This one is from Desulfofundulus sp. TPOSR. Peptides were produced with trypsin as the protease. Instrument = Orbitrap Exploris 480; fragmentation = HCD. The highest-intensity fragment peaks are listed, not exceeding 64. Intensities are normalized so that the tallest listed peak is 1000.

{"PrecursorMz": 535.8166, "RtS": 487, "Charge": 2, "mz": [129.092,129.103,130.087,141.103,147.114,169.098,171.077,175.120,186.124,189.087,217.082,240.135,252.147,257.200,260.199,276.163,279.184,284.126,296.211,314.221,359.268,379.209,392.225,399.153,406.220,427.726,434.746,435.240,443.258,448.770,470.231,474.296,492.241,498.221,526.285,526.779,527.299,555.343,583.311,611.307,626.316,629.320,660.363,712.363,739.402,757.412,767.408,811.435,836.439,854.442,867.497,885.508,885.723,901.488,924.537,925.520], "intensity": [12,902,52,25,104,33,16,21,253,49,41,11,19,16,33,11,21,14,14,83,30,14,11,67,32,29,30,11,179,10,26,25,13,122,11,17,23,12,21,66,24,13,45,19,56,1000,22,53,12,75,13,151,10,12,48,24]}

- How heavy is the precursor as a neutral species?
  1069.619 Da = 2 × (m/z − 1.00728).

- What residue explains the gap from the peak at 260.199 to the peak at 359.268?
  The observed gap, 99.069, agrees with the residue mass of valine (V), 99.068.

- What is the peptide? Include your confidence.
  GKKPGEDVIK - 99%

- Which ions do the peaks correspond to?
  {"y1-H2O": 129.103, "y1-NH3": 130.087, "y1": 147.114, "b2-NH3": 169.098, "b2": 186.124, "internal KK": 257.200, "y2": 260.199, "internal PGE": 284.126, "b3-H2O": 296.211, "b3": 314.221, "y3": 359.268, "y7++": 379.209, "internal PGED": 399.153, "b8++": 406.220, "y8-NH3++": 434.746, "y8++": 443.258, "y4": 474.296, "internal PGEDV": 498.221, "precursor-NH3++": 527.299, "internal PGEDVI": 611.307, "y6": 660.363, "b7": 712.363, "y7-H2O": 739.402, "y7": 757.412, "b8": 811.435, "y8-H2O": 867.497, "y8": 885.508}

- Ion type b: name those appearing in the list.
  b2, b3, b7 and b8.

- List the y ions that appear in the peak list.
  y1, y2, y3, y4, y6, y7 and y8.

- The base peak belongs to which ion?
  Ion: y7. m/z: 757.412. Corresponds to the last 7 residues (PGEDVIK), charge 1+.